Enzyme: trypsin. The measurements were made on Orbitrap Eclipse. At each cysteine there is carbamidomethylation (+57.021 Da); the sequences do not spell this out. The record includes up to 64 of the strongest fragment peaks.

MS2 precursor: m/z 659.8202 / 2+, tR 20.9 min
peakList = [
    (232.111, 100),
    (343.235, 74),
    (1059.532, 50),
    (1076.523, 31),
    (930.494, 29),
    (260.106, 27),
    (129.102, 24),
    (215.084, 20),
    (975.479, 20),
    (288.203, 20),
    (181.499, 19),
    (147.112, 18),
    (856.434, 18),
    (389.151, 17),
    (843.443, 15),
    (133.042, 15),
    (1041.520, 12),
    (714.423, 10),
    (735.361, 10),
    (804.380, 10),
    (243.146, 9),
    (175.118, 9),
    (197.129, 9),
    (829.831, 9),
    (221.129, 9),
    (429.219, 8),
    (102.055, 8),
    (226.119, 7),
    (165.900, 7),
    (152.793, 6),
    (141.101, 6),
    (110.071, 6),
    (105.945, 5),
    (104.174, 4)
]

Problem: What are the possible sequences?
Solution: CVESEQSGVPVK
Estimated probability: 0.99

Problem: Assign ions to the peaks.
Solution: 147.112 -> y1, 343.235 -> y3, 714.423 -> y7, 843.443 -> y8, 930.494 -> y9, 1059.532 -> y10, 260.106 -> b2, 389.151 -> b3, 129.102 -> y1-H2O, 1041.520 -> y10-H2O, 133.042 -> a1, 232.111 -> a2, 197.129 -> internal-VP, 102.055 -> immonium E

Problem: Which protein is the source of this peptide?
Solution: AMP-binding enzyme domain-containing protein (TGME49_247760, S8G9K1), residues 47 to 58.

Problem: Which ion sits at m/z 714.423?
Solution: m/z 714.423 is assigned as y7, that is, the last 7 residues (QSGVPVK), charge 1+.

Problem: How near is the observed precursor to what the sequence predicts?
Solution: The calculated m/z is 659.8190, so the error is +1.8 ppm.

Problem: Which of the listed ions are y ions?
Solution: y1, y3, y7, y8, y9 and y10.